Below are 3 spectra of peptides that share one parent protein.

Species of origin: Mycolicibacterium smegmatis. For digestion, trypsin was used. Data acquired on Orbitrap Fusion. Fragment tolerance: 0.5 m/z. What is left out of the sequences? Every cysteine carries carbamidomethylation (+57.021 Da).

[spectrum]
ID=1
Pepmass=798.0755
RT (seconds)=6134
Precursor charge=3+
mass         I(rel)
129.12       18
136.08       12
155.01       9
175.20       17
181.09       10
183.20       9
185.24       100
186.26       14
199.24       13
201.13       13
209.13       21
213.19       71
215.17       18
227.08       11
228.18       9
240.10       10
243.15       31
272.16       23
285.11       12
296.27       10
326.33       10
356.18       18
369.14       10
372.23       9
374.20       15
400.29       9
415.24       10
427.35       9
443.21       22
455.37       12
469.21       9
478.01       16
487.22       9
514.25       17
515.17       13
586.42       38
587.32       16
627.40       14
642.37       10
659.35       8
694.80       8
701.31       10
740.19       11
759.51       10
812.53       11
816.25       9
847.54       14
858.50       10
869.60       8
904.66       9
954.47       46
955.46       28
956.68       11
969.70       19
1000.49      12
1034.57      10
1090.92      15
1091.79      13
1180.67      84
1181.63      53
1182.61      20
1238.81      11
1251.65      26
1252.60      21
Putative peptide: VILEMIASFHAPEPGVDWQPR
Probability: 0.99
What each peak is: 185.24 is a2; 1180.67 is y10; 213.19 is b2; 1181.63 is y10 isotope; 954.47 is y8; 586.42 is b5 or y4; 955.46 is y8 isotope; 1251.65 is y11; 272.16 is y2; 1252.60 is y11 isotope; 969.70 is y17++; 175.20 is y1; 478.01 is y8++; 1090.92 is y19++; 847.54 is y15++; 455.37 is b4; 701.31 is y5; 326.33 is b3; 427.35 is a4; 400.29 is y3; 694.80 is y12++

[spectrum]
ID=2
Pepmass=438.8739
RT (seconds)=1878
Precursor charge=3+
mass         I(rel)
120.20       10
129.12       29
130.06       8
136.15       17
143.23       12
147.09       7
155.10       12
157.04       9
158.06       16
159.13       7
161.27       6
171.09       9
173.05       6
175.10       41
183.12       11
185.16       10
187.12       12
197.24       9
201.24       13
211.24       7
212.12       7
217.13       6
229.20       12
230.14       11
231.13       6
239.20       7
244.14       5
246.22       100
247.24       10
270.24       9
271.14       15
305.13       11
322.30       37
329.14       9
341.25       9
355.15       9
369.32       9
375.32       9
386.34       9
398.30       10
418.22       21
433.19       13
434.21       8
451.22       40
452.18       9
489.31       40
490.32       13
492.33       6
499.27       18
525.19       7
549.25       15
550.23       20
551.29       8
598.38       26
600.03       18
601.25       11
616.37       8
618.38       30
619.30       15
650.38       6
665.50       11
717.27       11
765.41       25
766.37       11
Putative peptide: GGRYDTDVEFR
Probability: 0.99
What each peak is: 175.10 is y1; 451.22 is y3; 322.30 is y2; 765.41 is b7; 550.23 is y4; 158.06 is y1-NH3; 271.14 is b3; 549.25 is b5; 305.13 is y2-NH3; 120.20 is immonium F; 452.18 is y3 isotope; 551.29 is y4 isotope; 650.38 is b6

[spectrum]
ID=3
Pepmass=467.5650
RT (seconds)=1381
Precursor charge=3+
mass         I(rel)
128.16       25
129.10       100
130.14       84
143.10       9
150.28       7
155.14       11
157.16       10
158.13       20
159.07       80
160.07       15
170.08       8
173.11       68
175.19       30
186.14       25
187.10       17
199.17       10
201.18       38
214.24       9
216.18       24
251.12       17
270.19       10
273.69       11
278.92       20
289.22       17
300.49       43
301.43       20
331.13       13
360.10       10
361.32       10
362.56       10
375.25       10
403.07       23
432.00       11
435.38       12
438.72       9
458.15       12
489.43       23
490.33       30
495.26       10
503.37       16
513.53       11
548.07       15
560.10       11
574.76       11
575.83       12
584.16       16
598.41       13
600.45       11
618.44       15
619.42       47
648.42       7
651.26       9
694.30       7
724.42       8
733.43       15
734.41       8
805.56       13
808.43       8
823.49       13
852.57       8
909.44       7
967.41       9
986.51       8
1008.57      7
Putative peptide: YDTDVEFRVTR
Probability: 0.95
What each peak is: 619.42 is y10++; 175.19 is y1; 158.13 is y1-NH3; 278.92 is b2; 251.12 is a2; 157.16 is y1-H2O; 375.25 is y3; 495.26 is b4; 1008.57 is b8-H2O

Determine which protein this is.
Acyl-CoA thioesterase (MSMEI_6047, I7FUC6).

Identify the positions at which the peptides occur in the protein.
GGRYDTDVEFR (66-76), YDTDVEFRVTR (69-79), VILEMIASFHAPEPGVDWQPR (99-119).

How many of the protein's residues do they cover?
13%, that is 35 of 265 residues.